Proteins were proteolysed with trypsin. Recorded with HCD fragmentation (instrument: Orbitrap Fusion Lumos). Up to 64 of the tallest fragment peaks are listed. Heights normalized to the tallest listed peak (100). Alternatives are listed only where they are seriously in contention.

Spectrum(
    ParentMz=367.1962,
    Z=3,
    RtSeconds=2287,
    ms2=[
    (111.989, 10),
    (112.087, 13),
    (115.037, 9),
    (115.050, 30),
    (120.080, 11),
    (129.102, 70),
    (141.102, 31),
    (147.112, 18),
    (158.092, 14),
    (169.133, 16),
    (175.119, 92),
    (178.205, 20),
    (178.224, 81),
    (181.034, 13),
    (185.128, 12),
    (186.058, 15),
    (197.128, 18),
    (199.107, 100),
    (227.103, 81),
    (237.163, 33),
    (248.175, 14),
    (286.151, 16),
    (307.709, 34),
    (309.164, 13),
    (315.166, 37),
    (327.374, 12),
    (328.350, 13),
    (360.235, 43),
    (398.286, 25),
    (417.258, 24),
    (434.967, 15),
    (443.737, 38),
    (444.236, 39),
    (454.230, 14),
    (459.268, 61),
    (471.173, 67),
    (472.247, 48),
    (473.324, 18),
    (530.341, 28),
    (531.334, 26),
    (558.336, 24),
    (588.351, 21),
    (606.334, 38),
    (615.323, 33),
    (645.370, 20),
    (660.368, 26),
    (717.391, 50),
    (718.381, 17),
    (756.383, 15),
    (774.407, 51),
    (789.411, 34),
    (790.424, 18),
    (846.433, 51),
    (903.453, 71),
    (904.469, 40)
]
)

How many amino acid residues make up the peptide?
A total of 8 residues.

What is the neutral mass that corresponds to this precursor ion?
(m/z − 1.00728) × 3 = 1098.567 Da.

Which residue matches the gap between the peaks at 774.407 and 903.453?
The gap equals 129.046 and corresponds to glutamate (E), which has a residue mass of 129.043.

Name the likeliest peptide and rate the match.
VPEEDLK[GG]R, probability 99%

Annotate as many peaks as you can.
immonium R-NH3 = 112.09; y(1)-NH3 = 158.09; a(2) = 169.13; y(1) = 175.12; b(2) = 197.13; y(2) = 417.26; b(7)-H2O++ = 454.23; y(3) = 530.34; y(4) = 645.37; y(5) = 774.41; y(6) = 903.45

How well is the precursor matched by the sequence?
Error -0.2 ppm vs. calculated m/z 367.1963.

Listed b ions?
b2.